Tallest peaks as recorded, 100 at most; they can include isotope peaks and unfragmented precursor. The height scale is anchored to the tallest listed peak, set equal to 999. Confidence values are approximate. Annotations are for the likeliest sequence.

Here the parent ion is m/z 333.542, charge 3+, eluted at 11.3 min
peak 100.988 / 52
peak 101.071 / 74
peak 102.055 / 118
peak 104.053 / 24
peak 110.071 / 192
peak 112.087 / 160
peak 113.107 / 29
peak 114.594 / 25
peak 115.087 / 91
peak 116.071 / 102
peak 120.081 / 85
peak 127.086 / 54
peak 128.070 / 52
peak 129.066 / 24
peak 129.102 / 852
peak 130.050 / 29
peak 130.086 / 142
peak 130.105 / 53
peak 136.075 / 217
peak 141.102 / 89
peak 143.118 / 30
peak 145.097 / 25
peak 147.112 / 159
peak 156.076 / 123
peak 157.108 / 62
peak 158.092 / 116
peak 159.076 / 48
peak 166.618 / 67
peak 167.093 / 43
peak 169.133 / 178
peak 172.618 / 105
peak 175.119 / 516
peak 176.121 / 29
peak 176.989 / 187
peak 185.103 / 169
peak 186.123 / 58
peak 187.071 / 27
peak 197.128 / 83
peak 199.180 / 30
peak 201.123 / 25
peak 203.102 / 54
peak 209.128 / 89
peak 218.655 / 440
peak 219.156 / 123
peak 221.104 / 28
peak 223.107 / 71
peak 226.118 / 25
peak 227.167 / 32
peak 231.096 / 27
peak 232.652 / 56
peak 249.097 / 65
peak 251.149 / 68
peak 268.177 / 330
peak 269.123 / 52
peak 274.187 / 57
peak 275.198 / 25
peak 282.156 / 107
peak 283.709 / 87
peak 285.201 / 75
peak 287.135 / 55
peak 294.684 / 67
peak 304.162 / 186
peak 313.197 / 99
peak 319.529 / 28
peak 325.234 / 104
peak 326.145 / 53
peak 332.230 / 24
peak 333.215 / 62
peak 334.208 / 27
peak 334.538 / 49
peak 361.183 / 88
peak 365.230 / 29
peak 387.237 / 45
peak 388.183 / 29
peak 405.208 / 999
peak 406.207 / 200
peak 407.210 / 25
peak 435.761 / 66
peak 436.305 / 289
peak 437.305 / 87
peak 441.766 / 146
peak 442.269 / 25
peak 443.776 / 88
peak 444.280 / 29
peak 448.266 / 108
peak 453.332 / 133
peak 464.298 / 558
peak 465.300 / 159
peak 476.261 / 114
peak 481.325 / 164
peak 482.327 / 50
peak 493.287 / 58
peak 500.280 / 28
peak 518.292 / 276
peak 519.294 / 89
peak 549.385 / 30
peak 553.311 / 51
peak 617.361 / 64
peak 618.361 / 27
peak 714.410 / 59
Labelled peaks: {"102.055": "E immonium", "112.087": "R-NH3 immonium", "157.108": "y(1)-H2O", "158.092": "y(1)-NH3", "175.119": "y(1)", "176.121": "y(1) iso1", "232.652": "b(4)-NH3++", "268.177": "b(2)-NH3", "285.201": "b(2)", "287.135": "y(2)-NH3", "304.162": "y(2)", "365.230": "b(3)-NH3", "388.183": "y(3)-NH3", "405.208": "y(3)", "435.761": "y(7)++", "453.332": "a(4)", "464.298": "b(4)-NH3", "465.300": "b(4)-NH3 iso1", "481.325": "b(4)", "482.327": "b(4) iso1", "500.280": "y(4)-H2O", "518.292": "y(4)", "519.294": "y(4) iso1", "617.361": "y(5)", "618.361": "y(5) iso1", "714.410": "y(6)"}
Likeliest peptide: KRPVITER
Match confidence: high, 99%
Alternatives: none close
Molecular formula: C43H79N15O12
Calculated monoisotopic mass: 997.6033 Da
Intensity explained: 39%
Bonds covered: 7 of 7
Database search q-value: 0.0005
Neutral mass: 997.604 Da

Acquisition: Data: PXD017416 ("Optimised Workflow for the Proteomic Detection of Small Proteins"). Sampled organism(s): Bacillus subtilis subsp. subtilis str. 168. Enzyme: trypsin. Fragmentation method: HCD.